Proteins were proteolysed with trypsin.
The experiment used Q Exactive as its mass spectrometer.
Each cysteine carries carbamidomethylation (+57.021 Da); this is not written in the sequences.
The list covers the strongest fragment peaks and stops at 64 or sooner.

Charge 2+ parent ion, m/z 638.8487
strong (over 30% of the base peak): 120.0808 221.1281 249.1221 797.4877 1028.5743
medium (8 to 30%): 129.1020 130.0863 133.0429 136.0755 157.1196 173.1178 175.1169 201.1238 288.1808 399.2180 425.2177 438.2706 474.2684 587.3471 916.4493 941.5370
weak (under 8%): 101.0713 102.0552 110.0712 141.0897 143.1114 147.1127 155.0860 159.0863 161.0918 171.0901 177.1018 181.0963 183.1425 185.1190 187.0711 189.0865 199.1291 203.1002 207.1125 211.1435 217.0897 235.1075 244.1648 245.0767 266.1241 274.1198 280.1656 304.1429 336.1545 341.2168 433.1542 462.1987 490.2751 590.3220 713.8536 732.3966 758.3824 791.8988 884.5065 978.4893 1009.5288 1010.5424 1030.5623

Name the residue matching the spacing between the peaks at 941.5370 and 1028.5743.
The difference is 87.0373, which corresponds to serine (S), residue mass 87.0320.

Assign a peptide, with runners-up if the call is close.
TFSGSPIIGEIR (almost certain)

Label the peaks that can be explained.
- 175.1169: y1
- 474.2684: y4
- 587.3471: y5
- 797.4877: y7
- 884.5065: y8
- 941.5370: y9
- 1028.5743: y10
- 249.1221: b2
- 336.1545: b3
- 462.1987: b5-H2O
- 221.1281: a2
- 187.0711: int(GE)
- 207.1125: int(FS-CO)
- 211.1435: int(PI)
- 235.1075: int(FS)
- 102.0552: E immonium
- 120.0808: F immonium

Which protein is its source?
4-aminobutyrate--pyruvate transaminase (GSMUA_252610.1, A0A8D6ZV45, Musa acuminata), residues 407 to 418; the same sequence is also encoded elsewhere (other genes: 1).

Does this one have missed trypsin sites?
No missed sites.

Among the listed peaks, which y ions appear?
y1, y4, y5, y7, y8, y9 and y10.